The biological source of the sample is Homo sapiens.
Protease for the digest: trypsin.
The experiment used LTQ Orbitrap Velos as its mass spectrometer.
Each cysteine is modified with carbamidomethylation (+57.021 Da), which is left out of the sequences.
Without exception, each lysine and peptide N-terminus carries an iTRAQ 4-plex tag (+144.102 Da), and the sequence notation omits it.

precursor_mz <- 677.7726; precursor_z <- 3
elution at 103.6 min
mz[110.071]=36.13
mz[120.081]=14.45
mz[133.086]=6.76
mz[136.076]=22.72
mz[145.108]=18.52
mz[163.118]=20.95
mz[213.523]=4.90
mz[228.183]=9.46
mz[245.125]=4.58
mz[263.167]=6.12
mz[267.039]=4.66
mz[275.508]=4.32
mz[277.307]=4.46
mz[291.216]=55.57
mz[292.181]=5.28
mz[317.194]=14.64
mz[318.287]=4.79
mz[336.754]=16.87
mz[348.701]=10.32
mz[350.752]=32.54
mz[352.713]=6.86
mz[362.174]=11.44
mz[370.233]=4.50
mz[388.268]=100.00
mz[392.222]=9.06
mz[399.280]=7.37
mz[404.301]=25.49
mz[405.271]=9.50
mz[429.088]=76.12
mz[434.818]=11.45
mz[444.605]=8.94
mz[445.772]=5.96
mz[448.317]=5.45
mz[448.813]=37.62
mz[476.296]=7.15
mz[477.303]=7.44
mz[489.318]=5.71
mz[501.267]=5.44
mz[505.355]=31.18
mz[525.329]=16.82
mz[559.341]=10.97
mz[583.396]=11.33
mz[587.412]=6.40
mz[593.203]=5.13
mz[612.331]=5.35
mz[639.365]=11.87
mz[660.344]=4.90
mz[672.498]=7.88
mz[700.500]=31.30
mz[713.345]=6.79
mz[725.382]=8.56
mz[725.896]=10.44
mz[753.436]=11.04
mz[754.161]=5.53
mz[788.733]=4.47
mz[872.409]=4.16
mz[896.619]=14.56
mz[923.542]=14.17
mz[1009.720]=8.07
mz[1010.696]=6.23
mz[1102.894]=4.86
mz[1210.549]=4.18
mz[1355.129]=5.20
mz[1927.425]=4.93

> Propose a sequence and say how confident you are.
LKGIPVLVGLLDHPK
Est. probability: 0.99
Runners-up: none close

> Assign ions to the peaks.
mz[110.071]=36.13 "immonium H"
mz[120.081]=14.45 "n/a"
mz[133.086]=6.76 "n/a"
mz[136.076]=22.72 "n/a"
mz[145.108]=18.52 "tag ion"
mz[163.118]=20.95 "n/a"
mz[213.523]=4.90 "n/a"
mz[228.183]=9.46 "n/a"
mz[245.125]=4.58 "n/a"
mz[263.167]=6.12 "y3^2+"
mz[267.039]=4.66 "n/a"
mz[275.508]=4.32 "n/a"
mz[277.307]=4.46 "n/a"
mz[291.216]=55.57 "y1"
mz[292.181]=5.28 "n/a"
mz[317.194]=14.64 "n/a"
mz[318.287]=4.79 "n/a"
mz[336.754]=16.87 "n/a"
mz[348.701]=10.32 "n/a"
mz[350.752]=32.54 "b4^2+"
mz[352.713]=6.86 "n/a"
mz[362.174]=11.44 "n/a"
mz[370.233]=4.50 "n/a"
mz[388.268]=100.00 "y2"
mz[392.222]=9.06 "n/a"
mz[399.280]=7.37 "b5^2+"
mz[404.301]=25.49 "n/a"
mz[405.271]=9.50 "n/a"
mz[429.088]=76.12 "n/a"
mz[434.818]=11.45 "n/a"
mz[444.605]=8.94 "n/a"
mz[445.772]=5.96 "n/a"
mz[448.317]=5.45 "n/a"
mz[448.813]=37.62 "b6^2+"
mz[476.296]=7.15 "n/a"
mz[477.303]=7.44 "n/a"
mz[489.318]=5.71 "n/a"
mz[501.267]=5.44 "n/a"
mz[505.355]=31.18 "b7^2+"
mz[525.329]=16.82 "y3"
mz[559.341]=10.97 "y9-H2O^2+"
mz[583.396]=11.33 "b9^2+"
mz[587.412]=6.40 "b3"
mz[593.203]=5.13 "n/a"
mz[612.331]=5.35 "n/a"
mz[639.365]=11.87 "n/a"
mz[660.344]=4.90 "n/a"
mz[672.498]=7.88 "a4"
mz[700.500]=31.30 "b4"
mz[713.345]=6.79 "n/a"
mz[725.382]=8.56 "n/a"
mz[725.896]=10.44 "n/a"
mz[753.436]=11.04 "y5"
mz[754.161]=5.53 "n/a"
mz[788.733]=4.47 "n/a"
mz[872.409]=4.16 "n/a"
mz[896.619]=14.56 "b6"
mz[923.542]=14.17 "y7"
mz[1009.720]=8.07 "n/a"
mz[1010.696]=6.23 "n/a"
mz[1102.894]=4.86 "n/a"
mz[1210.549]=4.18 "n/a"
mz[1355.129]=5.20 "n/a"
mz[1927.425]=4.93 "n/a"

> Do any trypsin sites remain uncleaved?
The sequence shows 1: after K2.

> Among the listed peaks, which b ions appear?
b3, b4, b5, b6, b7 and b9.

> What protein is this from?
Catenin delta-1 (CTNND1, O60716), residues 407 to 421.

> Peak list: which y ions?
y1, y2, y3, y5 and y7.